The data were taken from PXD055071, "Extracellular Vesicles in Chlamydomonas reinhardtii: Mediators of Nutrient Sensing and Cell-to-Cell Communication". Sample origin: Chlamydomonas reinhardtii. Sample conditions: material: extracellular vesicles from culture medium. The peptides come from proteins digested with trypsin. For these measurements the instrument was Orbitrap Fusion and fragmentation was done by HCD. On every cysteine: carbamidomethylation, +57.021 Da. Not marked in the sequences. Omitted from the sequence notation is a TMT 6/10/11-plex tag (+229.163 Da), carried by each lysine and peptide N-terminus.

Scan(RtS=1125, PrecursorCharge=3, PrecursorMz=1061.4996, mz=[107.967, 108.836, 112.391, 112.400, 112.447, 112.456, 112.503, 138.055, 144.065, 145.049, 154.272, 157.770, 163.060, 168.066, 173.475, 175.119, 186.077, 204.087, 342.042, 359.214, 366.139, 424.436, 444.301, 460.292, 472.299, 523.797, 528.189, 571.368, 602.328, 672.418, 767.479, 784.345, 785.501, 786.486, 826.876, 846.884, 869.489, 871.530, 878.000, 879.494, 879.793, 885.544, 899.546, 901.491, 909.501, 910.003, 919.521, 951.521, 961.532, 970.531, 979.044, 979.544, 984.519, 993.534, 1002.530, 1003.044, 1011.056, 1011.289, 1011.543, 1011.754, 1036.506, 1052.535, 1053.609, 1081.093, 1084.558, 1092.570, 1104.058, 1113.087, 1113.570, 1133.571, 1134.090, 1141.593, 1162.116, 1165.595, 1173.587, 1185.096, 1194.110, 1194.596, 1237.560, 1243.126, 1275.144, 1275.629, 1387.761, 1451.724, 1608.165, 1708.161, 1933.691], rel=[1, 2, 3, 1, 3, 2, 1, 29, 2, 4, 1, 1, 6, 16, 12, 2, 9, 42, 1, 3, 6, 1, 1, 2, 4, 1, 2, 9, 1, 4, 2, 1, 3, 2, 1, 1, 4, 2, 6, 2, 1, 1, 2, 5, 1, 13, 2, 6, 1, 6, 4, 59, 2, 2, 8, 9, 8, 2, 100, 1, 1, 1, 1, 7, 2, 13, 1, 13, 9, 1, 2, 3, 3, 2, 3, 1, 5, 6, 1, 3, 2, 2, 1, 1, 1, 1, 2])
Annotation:
- 138.055: ox HexNAc fragment
- 144.065: ox HexNAc fragment
- 168.066: ox HexNAc-2H2O
- 175.119: y1
- 186.077: ox HexNAc-H2O
- 204.087: ox HexNAc
- 359.214: b1
- 366.139: ox HexHexNAc
- 444.301: a2
- 460.292: y4
- 472.299: b2
- 528.189: ox Hex2HexNAc
- 571.368: b3
- 672.418: b4
- 767.479: b5-H2O
- 785.501: b5
- 899.546: b6
- 910.003: Y0++
- 1011.543: Y1++
- 1084.558: Y1+Fuc++
- 1113.087: Y2++
- 1194.110: Y3++
- 1275.144: Y4++
Call: ELVTINM[+15.9949]AN[+1362.4808]QTALR as its M+1 isotope, 0.90
Modified residues: oxidation on M7 and an N-glycan of composition HexNAc2Hex5Fuc1 on N9; Formula: C126[13C]4H222N23[15N]O64S; Monoisotopic mass: 3180.4680 Da; Share of listed intensity explained: 52%; Backbone bonds with an ion: 8 of 13; Measured neutral mass: 3181.477 Da (M+1 peak); Order not shown by the fragments: M7-Q10, T11-L13